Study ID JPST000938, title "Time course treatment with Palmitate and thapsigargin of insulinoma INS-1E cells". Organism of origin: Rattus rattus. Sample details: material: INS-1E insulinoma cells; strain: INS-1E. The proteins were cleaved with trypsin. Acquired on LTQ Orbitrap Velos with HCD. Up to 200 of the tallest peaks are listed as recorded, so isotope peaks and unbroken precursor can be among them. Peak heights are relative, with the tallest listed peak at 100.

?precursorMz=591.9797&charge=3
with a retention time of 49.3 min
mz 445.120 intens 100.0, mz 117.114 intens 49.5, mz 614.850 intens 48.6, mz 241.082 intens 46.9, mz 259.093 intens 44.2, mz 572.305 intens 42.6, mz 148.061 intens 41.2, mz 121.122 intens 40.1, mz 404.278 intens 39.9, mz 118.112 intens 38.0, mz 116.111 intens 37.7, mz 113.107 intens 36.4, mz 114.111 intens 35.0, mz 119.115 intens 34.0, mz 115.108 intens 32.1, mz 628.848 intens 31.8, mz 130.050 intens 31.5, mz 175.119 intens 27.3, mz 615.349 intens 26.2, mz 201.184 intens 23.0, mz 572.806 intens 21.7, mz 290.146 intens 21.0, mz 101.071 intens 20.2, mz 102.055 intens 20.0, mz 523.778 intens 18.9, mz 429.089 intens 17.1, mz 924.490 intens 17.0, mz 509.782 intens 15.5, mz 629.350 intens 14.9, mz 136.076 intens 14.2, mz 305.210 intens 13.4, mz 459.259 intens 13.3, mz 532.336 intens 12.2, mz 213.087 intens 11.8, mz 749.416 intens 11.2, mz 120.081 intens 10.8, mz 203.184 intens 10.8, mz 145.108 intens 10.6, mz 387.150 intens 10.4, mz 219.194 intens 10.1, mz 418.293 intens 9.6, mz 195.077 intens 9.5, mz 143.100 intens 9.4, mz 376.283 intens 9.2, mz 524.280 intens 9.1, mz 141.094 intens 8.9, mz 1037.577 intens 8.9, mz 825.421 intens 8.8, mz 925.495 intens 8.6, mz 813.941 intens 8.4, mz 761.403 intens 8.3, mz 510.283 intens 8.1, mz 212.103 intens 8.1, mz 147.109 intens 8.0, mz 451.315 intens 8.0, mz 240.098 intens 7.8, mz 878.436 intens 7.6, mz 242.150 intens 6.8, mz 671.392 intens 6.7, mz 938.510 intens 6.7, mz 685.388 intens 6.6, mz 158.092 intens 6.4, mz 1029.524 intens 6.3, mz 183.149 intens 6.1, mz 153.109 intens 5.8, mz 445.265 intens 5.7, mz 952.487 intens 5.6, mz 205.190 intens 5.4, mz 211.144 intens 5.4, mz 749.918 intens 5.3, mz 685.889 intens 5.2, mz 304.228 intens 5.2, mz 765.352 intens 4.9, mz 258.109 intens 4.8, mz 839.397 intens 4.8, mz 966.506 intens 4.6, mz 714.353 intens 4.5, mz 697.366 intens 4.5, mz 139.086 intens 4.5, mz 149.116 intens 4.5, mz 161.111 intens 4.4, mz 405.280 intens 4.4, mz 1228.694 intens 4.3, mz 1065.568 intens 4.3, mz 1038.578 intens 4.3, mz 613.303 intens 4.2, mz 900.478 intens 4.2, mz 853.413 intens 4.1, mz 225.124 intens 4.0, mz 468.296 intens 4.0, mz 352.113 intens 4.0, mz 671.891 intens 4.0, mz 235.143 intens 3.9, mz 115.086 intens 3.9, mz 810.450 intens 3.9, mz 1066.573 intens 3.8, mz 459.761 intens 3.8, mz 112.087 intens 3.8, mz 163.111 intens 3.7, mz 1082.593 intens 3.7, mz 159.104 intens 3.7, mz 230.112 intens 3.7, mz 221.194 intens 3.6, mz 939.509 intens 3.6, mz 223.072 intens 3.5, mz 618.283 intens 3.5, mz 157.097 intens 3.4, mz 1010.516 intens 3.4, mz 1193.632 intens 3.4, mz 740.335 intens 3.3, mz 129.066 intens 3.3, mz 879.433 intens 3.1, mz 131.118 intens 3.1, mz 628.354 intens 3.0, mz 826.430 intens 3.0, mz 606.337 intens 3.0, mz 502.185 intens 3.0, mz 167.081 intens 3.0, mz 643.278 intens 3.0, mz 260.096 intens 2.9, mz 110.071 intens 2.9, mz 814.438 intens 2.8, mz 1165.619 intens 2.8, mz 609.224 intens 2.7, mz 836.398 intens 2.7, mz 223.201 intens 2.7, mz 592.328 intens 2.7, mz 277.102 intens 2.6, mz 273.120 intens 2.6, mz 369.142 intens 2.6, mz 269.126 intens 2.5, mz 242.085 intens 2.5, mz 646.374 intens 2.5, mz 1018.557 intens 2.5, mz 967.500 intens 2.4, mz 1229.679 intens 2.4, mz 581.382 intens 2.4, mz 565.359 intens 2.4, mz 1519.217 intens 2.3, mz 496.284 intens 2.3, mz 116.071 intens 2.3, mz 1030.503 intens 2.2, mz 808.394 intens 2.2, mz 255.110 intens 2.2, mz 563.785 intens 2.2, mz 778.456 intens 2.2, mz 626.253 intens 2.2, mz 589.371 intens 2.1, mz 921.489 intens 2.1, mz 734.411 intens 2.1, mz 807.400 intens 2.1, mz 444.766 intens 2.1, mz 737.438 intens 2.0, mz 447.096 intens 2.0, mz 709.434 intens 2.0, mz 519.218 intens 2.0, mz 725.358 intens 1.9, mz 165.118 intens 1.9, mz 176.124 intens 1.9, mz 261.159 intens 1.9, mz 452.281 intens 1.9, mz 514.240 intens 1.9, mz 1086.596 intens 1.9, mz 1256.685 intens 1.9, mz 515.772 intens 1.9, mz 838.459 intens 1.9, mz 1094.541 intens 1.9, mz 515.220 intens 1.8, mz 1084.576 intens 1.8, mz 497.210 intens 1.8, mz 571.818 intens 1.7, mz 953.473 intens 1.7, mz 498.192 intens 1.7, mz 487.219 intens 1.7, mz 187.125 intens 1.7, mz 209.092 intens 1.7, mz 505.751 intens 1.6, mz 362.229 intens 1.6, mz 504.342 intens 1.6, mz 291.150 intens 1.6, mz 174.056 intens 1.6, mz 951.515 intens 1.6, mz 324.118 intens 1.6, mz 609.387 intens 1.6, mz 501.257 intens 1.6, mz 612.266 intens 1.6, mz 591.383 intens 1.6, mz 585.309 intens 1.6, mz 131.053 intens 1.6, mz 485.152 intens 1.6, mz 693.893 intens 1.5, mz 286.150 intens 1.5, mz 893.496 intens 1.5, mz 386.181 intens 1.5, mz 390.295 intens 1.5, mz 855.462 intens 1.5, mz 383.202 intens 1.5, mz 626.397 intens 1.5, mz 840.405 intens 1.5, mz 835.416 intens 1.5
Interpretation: [iTRAQ8plex]-VQGGDREPLLQEE (99%)
Mods: an iTRAQ 8-plex tag on the N-terminus
Chemical formula: C68[13C]7H124N21[15N]O27
Calculated monoisotopic mass: 1772.9211 Da
Error: -2.2 ppm
Matched intensity: 47%
Protein: RING finger protein 112 (Rnf112, O70418)
Location: 619-631
Measured neutral mass: 1772.917 Da
Fragment matches:
Imm-Q: 101.071
Imm-E: 102.055
Imm-R-NH3: 112.087
tag reporter: 113.107
tag reporter: 114.111
tag reporter: 115.108
tag reporter: 116.111
tag reporter: 117.114
tag reporter: 118.112
tag reporter: 119.115
tag reporter: 121.122
y1-H2O: 130.050
y1-H2O M+1: 131.053
y1: 148.061
y2-H2O: 259.093
y2-H2O M+1: 260.096
y2: 277.102
cleaved tag: 305.210
a1: 376.283
int(REP): 383.202
int(GGDR): 386.181
y3-H2O: 387.150
b1: 404.278
b1 M+1: 405.280
int(PLLQ): 452.281
b6++: 459.259
b6++ M+1: 459.761
int(REPL): 496.284
a2: 504.342
b7++: 523.778
b7++ M+1: 524.280
b2: 532.336
b8-NH3++: 563.785
b8++: 572.305
b8++ M+1: 572.806
b9++: 628.848
b9++ M+1: 629.350
b4: 646.374
b10++: 685.388
b10++ M+1: 685.889
b11++: 749.416
b11++ M+1: 749.918
b5: 761.403
b12++: 813.941
b12++ M+1: 814.438
b6-NH3: 900.478
b7-NH3: 1029.524
a9: 1228.694
a9 M+1: 1229.679
b9: 1256.685